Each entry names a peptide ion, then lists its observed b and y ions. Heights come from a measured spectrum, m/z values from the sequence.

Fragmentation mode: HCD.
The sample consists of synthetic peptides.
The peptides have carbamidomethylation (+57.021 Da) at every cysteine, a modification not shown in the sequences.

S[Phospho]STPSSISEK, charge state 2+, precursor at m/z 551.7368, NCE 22
147.113	3	y1
255.038	10	b2
356.085	5	b3
363.187	13	y3
374.198	20	y7++
424.722	5	y8++
476.271	4	y4
563.304	3	y5
650.336	6	y6
747.388	100	y7
848.436	12	y8

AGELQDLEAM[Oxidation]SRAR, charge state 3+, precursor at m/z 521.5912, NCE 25
129.066	14	b2
258.108	31	b3
354.185	6	y6++
371.193	10	b4
418.706	11	y7++
475.248	17	y8++
499.251	3	b5
532.761	63	y9++
596.791	100	y10++
614.278	1	b6
636.325	2	y5
653.333	68	y11++
717.854	19	y12++
746.365	27	y13++

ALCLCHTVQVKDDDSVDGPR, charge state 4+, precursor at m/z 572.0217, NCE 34
175.119	13	y1
185.128	20	b2
272.172	3	y2
329.193	100	y3
345.159	9	b3
444.220	41	y4
543.289	8	y5
552.252	13	y10++
601.786	3	y11++
609.948	11	y16+++
630.321	20	y6
665.815	3	y12++
700.986	40	y18+++
715.350	6	y13++
738.681	6	y19+++
745.348	14	y7
765.873	14	y14++
770.866	5	b13++
834.403	16	y15++
860.374	15	y8
914.418	14	y16++
955.449	2	b8
975.401	42	y9
1083.507	6	b9
1103.496	15	y10
1330.623	2	y12

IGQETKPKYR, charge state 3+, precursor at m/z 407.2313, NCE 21
171.113	5	b2
282.169	2	y4++
299.171	1	b3
396.740	4	y6++
461.261	7	y7++
525.291	16	y8++
553.801	100	y9++
563.330	4	y4

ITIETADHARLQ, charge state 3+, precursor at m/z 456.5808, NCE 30
147.076	16	y1
215.139	98	b2
260.160	7	y2
312.682	20	y5++
370.196	13	y6++
405.714	18	y7++
416.262	15	y3
456.238	79	y8++
487.299	36	y4
520.760	83	y9++
554.791	4	b10++
577.302	100	y10++
624.358	45	y5
627.826	89	y11++
739.385	33	y6
810.422	26	y7
911.469	41	y8
1040.512	34	y9